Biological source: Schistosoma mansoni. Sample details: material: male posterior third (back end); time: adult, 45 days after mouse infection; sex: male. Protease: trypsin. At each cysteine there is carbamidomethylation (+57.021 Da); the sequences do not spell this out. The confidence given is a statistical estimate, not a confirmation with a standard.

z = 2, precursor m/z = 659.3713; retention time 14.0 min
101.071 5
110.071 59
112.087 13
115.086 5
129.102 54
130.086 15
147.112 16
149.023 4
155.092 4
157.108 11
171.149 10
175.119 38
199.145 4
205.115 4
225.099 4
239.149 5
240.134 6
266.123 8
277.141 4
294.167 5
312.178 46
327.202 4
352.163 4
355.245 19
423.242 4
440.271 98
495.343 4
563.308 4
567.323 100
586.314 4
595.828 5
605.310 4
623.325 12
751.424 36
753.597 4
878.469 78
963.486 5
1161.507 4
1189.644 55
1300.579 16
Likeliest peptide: VVRPDPVDHRK
Estimated probability: 99%
Runners-up: none in contention
Mods: none; Precursor error: -2.5 ppm; Bond coverage: 5 of 10; Protein: Glycine amidinotransferase (A0A3Q0KNU0); Protein's organism: Schistosoma mansoni; Neutral mass: 1316.728 Da; Order not shown by the fragments: P4-D5, P6-D8, H9-R10
Interpreted peaks: 147.112 [y1] | 440.271 [y3] | 751.424 [y6] | 963.486 [y8] | 199.145 [b2] | 355.245 [b3] | 567.323 [b5] | 878.469 [b8] | 586.314 [b10^2+] | 129.102 [y1-18] | 130.086 [y1-17] | 423.242 [y3-17] | 171.149 [a2] | 294.167 [internal HR] | 352.163 [internal VDH] | 605.310 [internal PVDHR] | 110.071 [imm H] | 112.087 [imm R-17]